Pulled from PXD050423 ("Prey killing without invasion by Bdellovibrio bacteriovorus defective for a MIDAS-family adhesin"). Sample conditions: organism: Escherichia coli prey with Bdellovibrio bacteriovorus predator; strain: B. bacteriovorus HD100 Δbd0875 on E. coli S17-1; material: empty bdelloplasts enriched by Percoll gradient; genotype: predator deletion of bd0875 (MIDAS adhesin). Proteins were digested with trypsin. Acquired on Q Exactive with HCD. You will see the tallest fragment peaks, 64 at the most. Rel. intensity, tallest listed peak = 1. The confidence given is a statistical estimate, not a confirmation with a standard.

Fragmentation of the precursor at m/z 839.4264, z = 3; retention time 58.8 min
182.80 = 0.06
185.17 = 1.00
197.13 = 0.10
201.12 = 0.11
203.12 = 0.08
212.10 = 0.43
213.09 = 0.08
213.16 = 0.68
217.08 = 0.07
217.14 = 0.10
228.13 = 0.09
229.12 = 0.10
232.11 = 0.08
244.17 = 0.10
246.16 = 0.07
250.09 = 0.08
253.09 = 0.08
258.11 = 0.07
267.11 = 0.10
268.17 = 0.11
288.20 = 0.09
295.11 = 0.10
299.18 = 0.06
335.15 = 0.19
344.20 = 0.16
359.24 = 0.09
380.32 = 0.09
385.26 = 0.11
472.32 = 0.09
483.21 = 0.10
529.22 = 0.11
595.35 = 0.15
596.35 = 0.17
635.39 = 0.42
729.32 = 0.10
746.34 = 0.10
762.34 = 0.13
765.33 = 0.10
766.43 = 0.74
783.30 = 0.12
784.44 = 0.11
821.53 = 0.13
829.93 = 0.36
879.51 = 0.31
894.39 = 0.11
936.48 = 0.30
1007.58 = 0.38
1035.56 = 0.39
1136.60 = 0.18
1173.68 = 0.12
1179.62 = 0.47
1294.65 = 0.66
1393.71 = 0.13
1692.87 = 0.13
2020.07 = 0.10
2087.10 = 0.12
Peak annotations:
- 246.16: y2 +AR
- 359.24: y3 +I
- 472.32: y4 +I
- 635.39: y5 +Y
- 766.43: y6 +M
- 879.51: y7 +I
- 1007.58: y8 +Q
- 1179.62: y10 +GD
- 1294.65: y11 +D
- 1393.71: y12 +V
- 1692.87: y15 +GNK
- 213.16: b2 +VI
- 344.20: b3 +M
- 185.17: a2
- 253.09: DH internal
- 267.11: MY-CO internal
- 295.11: MY internal
- 483.21: MVDH internal
Sequence: VIMVDHEGNKVDGDQIMYIIAR
Confidence: 99%
Explained intensity: 53%; Order not shown by the fragments: V1-I2, V4-E7, G8-K10, G13-D14, A21-R22